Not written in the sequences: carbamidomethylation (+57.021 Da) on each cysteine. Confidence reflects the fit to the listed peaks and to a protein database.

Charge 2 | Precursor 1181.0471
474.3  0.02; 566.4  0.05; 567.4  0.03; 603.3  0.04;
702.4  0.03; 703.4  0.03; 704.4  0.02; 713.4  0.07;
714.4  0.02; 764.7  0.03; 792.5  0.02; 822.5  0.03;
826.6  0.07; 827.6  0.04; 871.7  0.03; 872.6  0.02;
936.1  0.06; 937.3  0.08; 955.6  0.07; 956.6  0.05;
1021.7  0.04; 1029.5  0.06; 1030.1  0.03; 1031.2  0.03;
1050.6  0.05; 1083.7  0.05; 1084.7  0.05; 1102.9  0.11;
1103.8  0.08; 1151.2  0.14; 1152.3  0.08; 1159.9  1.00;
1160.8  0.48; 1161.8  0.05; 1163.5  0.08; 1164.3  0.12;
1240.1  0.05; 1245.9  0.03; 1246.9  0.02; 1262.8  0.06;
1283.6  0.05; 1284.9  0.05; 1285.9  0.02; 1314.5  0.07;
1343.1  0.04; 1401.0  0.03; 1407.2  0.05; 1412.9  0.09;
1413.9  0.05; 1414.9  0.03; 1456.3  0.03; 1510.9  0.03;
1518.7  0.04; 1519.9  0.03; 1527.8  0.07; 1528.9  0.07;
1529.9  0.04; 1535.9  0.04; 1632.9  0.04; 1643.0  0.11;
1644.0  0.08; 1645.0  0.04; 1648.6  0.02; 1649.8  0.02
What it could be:
1) [Carbamyl]-NFGEEVDDESLKELFSQFGK - 60%
Neutral mass: 2360.080 Da
Explained peaks: y19++ (1102.9) | y14 (1643.0) | y12 (1412.9) | y14 iso1 (1644.0) | y6 (713.4) | y13 (1527.8) | y13 iso1 (1528.9) | y8 (955.6) | y7 (826.6) | y16++ (936.1) | a9 (1050.6) | y8 iso1 (956.6) | y9 (1083.7) | y5 (566.4) | y12 iso1 (1413.9) | b5-NH3 (603.3) | b13 (1535.9) | y7 iso1 (827.6) | b13-NH3 (1518.7) | y13-NH3 (1510.9) | b13-NH3 iso1 (1519.9) | y15++ (871.7) | b6-NH3 (702.4) | b4-NH3 (474.3) | y6 iso1 (714.4)

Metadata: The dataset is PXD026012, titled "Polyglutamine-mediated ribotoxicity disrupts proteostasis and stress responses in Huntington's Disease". Organisms in this study: Homo sapiens and Mus musculus. Conditions of this sample: method: CID, ion trap MS/MS peak list (MaxQuant). Protein cleavage by trypsin. Fragments were measured at unit resolution, so match them within 0.5 m/z.